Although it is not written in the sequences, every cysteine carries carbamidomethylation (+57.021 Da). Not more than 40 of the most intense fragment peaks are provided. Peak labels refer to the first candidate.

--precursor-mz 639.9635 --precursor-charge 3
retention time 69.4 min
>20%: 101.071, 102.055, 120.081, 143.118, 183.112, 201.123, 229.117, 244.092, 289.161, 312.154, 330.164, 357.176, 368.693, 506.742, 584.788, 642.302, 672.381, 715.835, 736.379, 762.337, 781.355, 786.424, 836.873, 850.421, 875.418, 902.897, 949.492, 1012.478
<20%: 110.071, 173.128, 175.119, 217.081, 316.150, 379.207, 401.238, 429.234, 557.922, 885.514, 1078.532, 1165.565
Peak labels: 175.119 (y1 +R); 289.161 (y2 +N); 762.337 (y6); 875.418 (y7 +I); 1012.478 (y8 +H); 506.742 (y8(2+)); 584.788 (y10(2+) +GV); 642.302 (y11(2+) +D); 715.835 (y12(2+) +F); 781.355 (y13(2+) +M); 902.897 (y15(2+) +DQ); 229.117 (b2 +ID); 357.176 (b3 +Q); 836.873 (y14-NH3(2+)); 201.123 (a2); 244.092 (internal-DQ); 101.071 (Q immonium); 102.055 (E immonium); 110.071 (H immonium); 120.081 (F immonium)
Ranking:
  IDQMFDGVHINETENR: 0.99
Mods: none
Chemical formula: C80H124N24O29S
Calculated monoisotopic mass: 1916.8687 Da
Precursor mass error: -0.0 ppm
Intensity explained: 53%
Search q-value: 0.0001
Neutral mass: 1916.869 Da
Residues the ladder does not order: G7-V8, N11-E14
Another precursor seems to contribute: LSEVNPM(+15.99)LGFR (2+), giving 330.164 (b3); 379.207 (y3); 429.234 (b4); 736.379 (y6); 850.421 (y7); 949.492 (y8); 1078.532 (y9); 1165.565 (y10)

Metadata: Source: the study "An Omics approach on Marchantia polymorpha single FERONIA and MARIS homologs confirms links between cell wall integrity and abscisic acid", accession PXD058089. Source organism: Marchantia polymorpha. Experimental condition: run type: fraction series; material: thallus with rhizoids; pooled conditions: Tak-1, Tak-2, Mpfer-1, Mpmri-1; extract: strong cation exchange fractionation; fraction: SCX fraction 6. Proteins were cut into peptides with trypsin. How were the spectra acquired? On Q Exactive Plus, using HCD.